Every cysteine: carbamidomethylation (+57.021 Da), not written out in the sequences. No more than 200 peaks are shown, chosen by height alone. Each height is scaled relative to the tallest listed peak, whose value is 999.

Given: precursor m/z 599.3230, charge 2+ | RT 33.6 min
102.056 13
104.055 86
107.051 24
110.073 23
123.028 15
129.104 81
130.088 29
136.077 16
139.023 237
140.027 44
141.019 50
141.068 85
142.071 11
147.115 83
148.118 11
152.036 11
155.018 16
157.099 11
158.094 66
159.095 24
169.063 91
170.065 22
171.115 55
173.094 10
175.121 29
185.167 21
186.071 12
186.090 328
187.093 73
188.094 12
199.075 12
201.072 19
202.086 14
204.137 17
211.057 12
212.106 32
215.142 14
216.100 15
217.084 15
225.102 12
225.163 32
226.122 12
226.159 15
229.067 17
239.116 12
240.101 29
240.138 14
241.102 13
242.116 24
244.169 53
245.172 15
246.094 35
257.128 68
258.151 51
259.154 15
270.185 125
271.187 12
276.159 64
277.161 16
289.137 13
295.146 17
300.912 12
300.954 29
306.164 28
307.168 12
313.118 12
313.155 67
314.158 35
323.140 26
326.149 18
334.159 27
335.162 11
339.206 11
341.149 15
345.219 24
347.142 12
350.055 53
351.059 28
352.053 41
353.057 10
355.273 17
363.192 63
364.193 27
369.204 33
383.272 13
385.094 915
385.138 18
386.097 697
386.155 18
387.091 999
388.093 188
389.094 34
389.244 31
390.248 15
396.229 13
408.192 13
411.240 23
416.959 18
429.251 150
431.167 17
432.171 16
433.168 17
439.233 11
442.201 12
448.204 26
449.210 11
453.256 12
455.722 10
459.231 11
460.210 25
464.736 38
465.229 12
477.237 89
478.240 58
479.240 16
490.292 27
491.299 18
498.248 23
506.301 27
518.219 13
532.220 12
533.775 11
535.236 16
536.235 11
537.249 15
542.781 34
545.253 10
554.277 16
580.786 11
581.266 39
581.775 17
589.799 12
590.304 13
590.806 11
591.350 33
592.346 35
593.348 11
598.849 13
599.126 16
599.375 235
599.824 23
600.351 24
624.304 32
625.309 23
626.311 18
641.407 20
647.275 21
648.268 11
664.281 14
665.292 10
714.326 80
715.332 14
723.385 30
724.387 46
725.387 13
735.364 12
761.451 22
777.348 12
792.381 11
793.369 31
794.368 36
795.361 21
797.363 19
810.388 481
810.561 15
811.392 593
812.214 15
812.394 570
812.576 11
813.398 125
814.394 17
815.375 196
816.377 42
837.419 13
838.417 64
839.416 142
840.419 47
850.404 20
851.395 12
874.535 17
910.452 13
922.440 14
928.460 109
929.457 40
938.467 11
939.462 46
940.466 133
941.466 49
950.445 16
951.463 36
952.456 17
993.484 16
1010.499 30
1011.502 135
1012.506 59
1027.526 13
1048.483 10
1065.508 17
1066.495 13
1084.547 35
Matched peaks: 175.121 y1 +R | 369.204 y3 +GH | 498.248 y4 +E | 714.326 y6 +DT | 815.375 y7 +T | 408.192 y7++ | 928.460 y8 +L | 464.736 y8++ | 1027.526 y9 +V | 1084.547 y10 +G | 542.781 y10++ | 171.115 b2 +IG | 270.185 b3 +V | 383.272 b4 +L | 158.094 y1-NH3 | 797.363 y7-H2O | 910.452 y8-H2O | 1010.499 y9-NH3 | 533.775 y10-H2O++ | 355.273 a4 | 102.056 imm. E | 110.073 imm. H | 271.187 b3 isotope | 715.332 y6 isotope | 816.377 y7 isotope | 929.457 y8 isotope
Putative IDs:
1. IGVLTDTEGHR 90%
Modifications: none | Formula: C50H84N16O18 | Mass error: +13.8 ppm | Matched intensity: 10% | Bond coverage: 8 of 10 | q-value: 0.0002 | Measured neutral mass: 1196.631 Da | Residues the ladder does not order: D6-T7, G9-H10
Probable second peptide in the scan: ANATDMTTIEK (2+), giving 147.115 y1 | 186.090 b2 | 257.128 b3 | 276.159 y2 | 389.244 y3 | 490.292 y4 | 837.419 y7 | 938.467 y8

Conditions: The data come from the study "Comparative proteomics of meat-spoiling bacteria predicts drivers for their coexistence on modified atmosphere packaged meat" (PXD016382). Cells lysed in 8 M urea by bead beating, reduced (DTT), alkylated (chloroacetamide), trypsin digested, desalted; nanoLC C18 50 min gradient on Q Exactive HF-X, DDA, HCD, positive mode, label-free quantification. Sample details: material: bacterial cells; medium: meat simulation medium; time: exponential growth phase. Proteolysis: trypsin. Precursors were fragmented using HCD; instrument: Q Exactive HF-X.